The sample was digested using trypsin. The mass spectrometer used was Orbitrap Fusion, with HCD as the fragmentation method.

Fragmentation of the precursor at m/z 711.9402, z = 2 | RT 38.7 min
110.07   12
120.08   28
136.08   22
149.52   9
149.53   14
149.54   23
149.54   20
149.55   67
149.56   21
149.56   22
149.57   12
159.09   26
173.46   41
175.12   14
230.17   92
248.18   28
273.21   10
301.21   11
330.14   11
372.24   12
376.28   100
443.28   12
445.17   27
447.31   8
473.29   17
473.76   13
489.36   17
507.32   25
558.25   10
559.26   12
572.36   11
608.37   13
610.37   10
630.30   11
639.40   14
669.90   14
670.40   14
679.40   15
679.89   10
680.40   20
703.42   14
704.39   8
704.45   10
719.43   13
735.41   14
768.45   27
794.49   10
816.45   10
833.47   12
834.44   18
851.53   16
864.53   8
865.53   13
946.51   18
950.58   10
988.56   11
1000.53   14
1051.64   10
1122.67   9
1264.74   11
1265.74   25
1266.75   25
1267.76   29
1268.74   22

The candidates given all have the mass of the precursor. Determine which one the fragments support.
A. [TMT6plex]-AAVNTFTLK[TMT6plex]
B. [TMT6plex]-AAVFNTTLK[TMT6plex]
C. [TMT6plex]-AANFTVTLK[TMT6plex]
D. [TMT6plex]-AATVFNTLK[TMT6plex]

D fits best. The b and y ions that match come to 7 for A, 7 for B, 7 for C and 13 for D.

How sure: 0.99
Labelled peaks: y1 at 376.28; y2 at 489.36; y4 at 704.45; y5 at 851.53; y6 at 950.58; y7 at 1051.64; y8 at 1122.67; b1 at 301.21; b2 at 372.24; b3 at 473.29; b4 at 572.36; b5 at 719.43; b6 at 833.47; a1 at 273.21; prec-NH3++ at 703.42; imm F at 120.08; intact tag at 230.17